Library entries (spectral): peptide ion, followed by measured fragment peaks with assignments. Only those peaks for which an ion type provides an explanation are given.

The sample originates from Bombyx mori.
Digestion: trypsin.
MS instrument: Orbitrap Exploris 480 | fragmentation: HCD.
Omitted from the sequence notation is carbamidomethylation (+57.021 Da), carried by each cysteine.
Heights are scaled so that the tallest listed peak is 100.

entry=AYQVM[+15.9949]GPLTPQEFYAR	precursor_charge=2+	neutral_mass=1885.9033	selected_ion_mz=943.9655
|mz|INTENSITY (%)|Ion|
|---|---|---|
|175.120|17|y1|
|200.141|9|int(QV-CO)|
|205.065|3|int(M[+15.9949]G)|
|207.114|27|a2|
|228.136|8|int(QV)|
|235.109|21|b2|
|246.159|6|y2|
|247.113|7|int(VM[+15.9949])|
|292.132|8|int(YQ)|
|363.169|54|b3|
|375.173|8|int(QVM[+15.9949])|
|409.222|9|y3|
|434.245|5|a4|
|462.238|16|b4|
|556.292|12|y4|
|609.277|4|b5|
|685.340|6|y5|
|818.409|4|y14-NH3²⁺|
|893.418|5|y7-NH3|
|910.450|98|y7|
|1011.497|26|y8|
|1124.583|6|y9|
|1221.636|47|y10|
|1260.642|4|y11-H2O|
|1261.635|5|y11-NH3|
|1278.657|100|y11|
|1361.697|36|y12-CH4SO|
|1425.698|28|y12|
|1460.765|16|y13-CH4SO|
|1524.764|11|y13|
$$$$
Certainty: confident, 99%

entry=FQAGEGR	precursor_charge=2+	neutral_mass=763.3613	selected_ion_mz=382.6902
|mz|INTENSITY (%)|Ion|
|---|---|---|
|84.045|4|E-H2O immonium|
|101.072|3|Q immonium|
|102.056|4|E immonium|
|112.088|3|R-NH3 immonium|
|120.082|100|F immonium|
|129.067|2|int(AG)|
|158.093|5|y1-NH3|
|175.120|10|y1|
|187.072|3|int(GE)|
|215.116|8|y2-NH3|
|232.142|17|y2|
|259.110|8|b2-NH3|
|276.136|11|b2|
|300.151|9|y6-H2O²⁺|
|400.196|2|y4-H2O|
|418.207|14|y4|
|472.217|3|y5-NH3|
|489.245|57|y5|
|599.292|2|y6-H2O|
|600.278|22|y6-NH3|
|617.304|10|y6|
$$$$
Certainty: confident, 99%